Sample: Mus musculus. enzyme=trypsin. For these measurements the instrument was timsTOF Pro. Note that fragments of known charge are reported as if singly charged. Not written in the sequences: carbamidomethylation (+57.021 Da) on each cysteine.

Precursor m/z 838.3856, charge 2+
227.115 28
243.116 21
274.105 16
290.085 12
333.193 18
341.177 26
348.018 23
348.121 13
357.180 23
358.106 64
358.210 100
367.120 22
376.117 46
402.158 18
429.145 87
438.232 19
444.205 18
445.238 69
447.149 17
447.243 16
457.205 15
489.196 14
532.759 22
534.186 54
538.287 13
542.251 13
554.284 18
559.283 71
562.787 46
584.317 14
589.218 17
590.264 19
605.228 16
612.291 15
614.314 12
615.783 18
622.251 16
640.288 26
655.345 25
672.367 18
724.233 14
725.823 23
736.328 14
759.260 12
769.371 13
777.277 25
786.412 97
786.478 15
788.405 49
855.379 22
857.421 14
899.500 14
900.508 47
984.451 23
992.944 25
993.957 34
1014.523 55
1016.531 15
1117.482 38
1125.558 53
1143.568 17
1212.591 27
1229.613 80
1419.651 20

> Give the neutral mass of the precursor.
With 1.00728 as the proton mass, (m/z − 1.00728) × 2 = 1674.757 Da.

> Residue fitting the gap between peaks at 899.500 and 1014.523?
Gap: 115.023 | Match: aspartate (D) | Residue mass: 115.027

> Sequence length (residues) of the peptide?
A total of 15 residues.

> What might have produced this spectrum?
[Acetyl]-MDSASQDINLNSPNK - 99%

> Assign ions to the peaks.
{"358.210": "y3", "445.238": "y4", "559.283": "y5", "672.367": "y6", "786.412": "y7", "899.500": "y8", "1014.523": "y9", "1229.613": "y11", "376.117": "b3", "447.149": "b4", "534.186": "b5", "777.277": "b7", "1117.482": "b10", "341.177": "y3-NH3", "542.251": "y5-NH3", "655.345": "y6-NH3", "1125.558": "y10-NH3", "562.787": "y10-H2O²⁺", "1212.591": "y11-NH3", "358.106": "b3-H2O", "429.145": "b4-H2O", "759.260": "b7-H2O", "348.121": "a3", "274.105": "int. DSA"}

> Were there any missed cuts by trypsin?
No site was missed.

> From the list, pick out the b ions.
b3, b4, b5, b7 and b10.